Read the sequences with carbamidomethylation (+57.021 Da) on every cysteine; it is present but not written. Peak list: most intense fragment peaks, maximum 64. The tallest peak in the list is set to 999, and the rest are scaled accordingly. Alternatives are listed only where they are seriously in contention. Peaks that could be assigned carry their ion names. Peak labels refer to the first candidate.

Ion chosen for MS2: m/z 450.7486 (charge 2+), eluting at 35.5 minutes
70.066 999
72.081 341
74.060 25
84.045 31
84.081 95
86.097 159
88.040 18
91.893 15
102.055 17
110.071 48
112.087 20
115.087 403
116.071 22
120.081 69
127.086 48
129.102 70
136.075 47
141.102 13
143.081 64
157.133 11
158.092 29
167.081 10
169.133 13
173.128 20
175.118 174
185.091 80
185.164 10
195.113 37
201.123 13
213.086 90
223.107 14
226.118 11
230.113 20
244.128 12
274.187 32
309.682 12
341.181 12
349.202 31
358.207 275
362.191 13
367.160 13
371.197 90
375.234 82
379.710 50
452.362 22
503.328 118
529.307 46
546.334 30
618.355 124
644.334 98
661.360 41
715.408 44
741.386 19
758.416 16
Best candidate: no peptide assigned
Measured neutral mass: 899.483 Da

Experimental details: Sample from Vicugna pacos. Conditions of this sample: material: follicular fluid; time: preovulatory (7-9 mm follicles). For digestion, trypsin was used. These are HCD spectra acquired on Q Exactive.